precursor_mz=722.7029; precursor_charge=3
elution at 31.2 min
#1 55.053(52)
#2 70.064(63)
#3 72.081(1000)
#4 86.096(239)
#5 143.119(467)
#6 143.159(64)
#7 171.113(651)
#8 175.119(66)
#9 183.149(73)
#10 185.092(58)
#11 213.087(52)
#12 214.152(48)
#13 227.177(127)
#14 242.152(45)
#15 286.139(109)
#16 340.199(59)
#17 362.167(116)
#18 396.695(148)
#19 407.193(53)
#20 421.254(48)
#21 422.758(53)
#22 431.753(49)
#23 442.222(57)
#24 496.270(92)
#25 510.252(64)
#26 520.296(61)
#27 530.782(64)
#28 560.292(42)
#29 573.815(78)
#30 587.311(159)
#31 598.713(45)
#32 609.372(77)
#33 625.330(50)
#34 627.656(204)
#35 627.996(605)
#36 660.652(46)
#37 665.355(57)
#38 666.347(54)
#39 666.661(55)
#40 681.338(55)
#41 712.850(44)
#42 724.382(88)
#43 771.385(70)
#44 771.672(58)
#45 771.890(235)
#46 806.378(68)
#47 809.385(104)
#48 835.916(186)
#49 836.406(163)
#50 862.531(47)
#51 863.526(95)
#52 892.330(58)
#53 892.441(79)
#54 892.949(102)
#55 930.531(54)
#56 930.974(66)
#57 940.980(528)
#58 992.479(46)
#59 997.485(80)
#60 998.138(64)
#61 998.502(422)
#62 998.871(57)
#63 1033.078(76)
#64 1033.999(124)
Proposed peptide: VADPIEVGIAAEGLQEMFVR with a sodium ion in place of a proton (+21.982 Da) (unlocalised) 0.90
Precursor neutral mass: 2165.087 Da
Interpreted peaks:
* 175.119 = y1
* 421.254 = y3
* 681.338 = y5
* 809.385 = y6
* 771.385 = y14 2+
* 835.916 = y15 2+
* 892.441 = y16 2+
* 940.980 = y17 2+
* 627.656 = y17 3+
* 998.502 = y18 2+
* 1033.999 = y19 2+
* 171.113 = b2
* 286.139 = b3
* 496.270 = b5
* 625.330 = b6
* 724.382 = b7
* 396.695 = y6-NH3 2+
* 712.850 = y13-H2O 2+
* 143.119 = a2
* 185.092 = int(DP-CO)
* 213.087 = int(DP)
* 70.064 = imm. P
* 72.081 = imm. V
* 86.096 = imm. L/I
* 892.949 = y16 2+ isotope

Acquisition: The protein sample was treated with trypsin for digestion. Precursors were fragmented using CID.